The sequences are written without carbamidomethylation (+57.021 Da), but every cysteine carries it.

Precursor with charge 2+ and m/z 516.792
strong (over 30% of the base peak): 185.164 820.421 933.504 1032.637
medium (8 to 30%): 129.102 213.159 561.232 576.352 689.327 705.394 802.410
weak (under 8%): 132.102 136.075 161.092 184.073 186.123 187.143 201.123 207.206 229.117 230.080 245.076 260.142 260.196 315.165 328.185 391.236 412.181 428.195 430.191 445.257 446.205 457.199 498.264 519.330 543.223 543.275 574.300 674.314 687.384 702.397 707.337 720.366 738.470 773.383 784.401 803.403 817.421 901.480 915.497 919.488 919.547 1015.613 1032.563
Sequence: VLDEGKMKL, 99%
Chemical formula: C45H81N11O14S; Calculated mass: 1031.5685 Da; Explained intensity: 64%; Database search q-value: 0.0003; Protein match: Small ribosomal subunit protein uS4 (RPS9, P46781); Position in protein: 86-94; Measured neutral mass: 1031.569 Da; Stretches of unproven order: none
Explained peaks:
y1	132.10
a2	185.16
int GK	186.12
int LD-CO	201.12
b2	213.16
int LD	229.12
int DE	245.08
int KM	260.14
y2	260.20
int EGK	315.17
b3	328.19
y3	391.24
int DEGK	430.19
int GKMK	445.26
int EGKM	446.21
y4	519.33
y5	576.35
y6-H2O	687.38
y6	705.39
b7	773.38
y7-H2O	802.41
y7	820.42
b8	901.48
y8-H2O	915.50
y8	933.50

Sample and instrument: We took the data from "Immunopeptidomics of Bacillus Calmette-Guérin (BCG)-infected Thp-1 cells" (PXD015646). Experimental condition: organism: Homo sapiens infected with Mycobacterium bovis BCG; strain: THP-1; material: macrophage-like cells (PMA-differentiated); treatment: infection with BCG-GFP; extract: HLA class I-bound peptides (W6/32 immunoprecipitation); fraction: pooled odd HPLC fractions. Enzyme: none (no digestion step). The measurements were made on Orbitrap Fusion Lumos.